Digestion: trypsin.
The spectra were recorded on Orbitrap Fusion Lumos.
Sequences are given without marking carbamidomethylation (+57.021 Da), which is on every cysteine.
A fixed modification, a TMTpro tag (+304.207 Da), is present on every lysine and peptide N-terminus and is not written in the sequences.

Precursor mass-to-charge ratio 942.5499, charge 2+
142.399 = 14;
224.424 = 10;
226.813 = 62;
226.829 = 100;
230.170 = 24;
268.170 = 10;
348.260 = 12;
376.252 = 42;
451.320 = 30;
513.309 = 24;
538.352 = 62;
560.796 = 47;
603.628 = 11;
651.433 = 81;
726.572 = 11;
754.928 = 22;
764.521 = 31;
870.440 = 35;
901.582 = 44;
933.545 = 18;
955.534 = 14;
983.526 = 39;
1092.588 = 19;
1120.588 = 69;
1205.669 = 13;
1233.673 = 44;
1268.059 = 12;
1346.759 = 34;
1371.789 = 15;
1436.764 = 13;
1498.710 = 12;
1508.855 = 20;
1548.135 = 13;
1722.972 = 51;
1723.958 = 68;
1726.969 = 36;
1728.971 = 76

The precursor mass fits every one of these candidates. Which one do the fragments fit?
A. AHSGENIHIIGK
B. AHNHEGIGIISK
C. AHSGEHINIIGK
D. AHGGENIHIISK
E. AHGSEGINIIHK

D, AHGGENIHIISK.

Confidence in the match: secure
Identified fragments: 348.260 -> a1; 376.252 -> b1; 451.320 -> y1; 513.309 -> b2; 538.352 -> y2; 560.796 -> b8++; 651.433 -> y3; 754.928 -> y11++; 764.521 -> y4; 870.440 -> b6; 901.582 -> y5; 933.545 -> prec-H2O++; 955.534 -> a7; 983.526 -> b7; 1092.588 -> a8; 1120.588 -> b8; 1205.669 -> a9; 1233.673 -> b9; 1346.759 -> b10; 1371.789 -> y10; 1508.855 -> y11